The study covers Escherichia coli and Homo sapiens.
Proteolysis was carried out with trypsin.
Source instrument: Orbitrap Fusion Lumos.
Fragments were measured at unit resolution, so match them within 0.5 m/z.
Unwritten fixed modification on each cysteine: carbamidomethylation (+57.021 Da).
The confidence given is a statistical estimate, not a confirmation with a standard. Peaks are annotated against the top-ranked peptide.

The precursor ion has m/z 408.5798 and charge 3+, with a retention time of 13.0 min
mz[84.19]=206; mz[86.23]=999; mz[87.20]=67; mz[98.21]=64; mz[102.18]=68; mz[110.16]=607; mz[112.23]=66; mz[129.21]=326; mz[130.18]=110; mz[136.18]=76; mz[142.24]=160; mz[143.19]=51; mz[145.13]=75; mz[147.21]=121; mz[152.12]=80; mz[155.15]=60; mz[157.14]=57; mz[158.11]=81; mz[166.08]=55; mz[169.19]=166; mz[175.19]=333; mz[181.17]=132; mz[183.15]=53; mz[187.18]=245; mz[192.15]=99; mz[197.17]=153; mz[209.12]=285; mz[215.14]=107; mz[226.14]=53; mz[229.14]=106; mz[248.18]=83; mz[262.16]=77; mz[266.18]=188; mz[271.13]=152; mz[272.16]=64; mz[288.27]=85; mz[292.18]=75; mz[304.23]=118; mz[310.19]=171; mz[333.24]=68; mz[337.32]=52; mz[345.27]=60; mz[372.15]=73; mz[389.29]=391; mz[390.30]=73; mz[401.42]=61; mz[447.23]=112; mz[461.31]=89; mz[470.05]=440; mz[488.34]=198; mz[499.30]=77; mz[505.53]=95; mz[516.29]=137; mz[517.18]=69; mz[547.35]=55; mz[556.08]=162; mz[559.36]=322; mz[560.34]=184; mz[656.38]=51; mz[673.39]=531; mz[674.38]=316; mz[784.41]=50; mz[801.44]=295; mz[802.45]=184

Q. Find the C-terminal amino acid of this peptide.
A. Arginine [R].

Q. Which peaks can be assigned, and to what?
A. 175.19 (y(1)+), 288.27 (y(2)+), 389.29 (y(3)+), 488.34 (y(4)+), 559.36 (y(5)+), 673.39 (y(6)+), 801.44 (y(7)+), 401.42 (y(7)++), 470.05 (y(8)++), 505.53 (y(9)++), 556.08 (y(10)++), 215.14 (b(2)+), 333.24 (b(6)++), 157.14 (y(1)-H2O+), 158.11 (y(1)-NH3+), 656.38 (y(6)-NH3+), 197.17 (b(2)-H2O+), 516.29 (b(10)-H2O++), 187.18 (a(2)+), 86.23 (Imm-L/I), 110.16 (Imm-H), 390.30 (y(3)+ 13C), 802.45 (y(7)+ 13C)

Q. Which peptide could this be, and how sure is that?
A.
1. LTAHKNAVTLR (99%)

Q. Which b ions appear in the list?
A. b2 and b6.

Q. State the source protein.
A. Histidinol dehydrogenase (hisD, Q8X8T3, Escherichia coli), residues 416 to 426.

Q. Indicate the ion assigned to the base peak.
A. The annotation at m/z 86.23 is Imm-L/I, which stands for the immonium ion of leucine or isoleucine.

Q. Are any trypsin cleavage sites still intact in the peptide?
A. 1 found, after K5.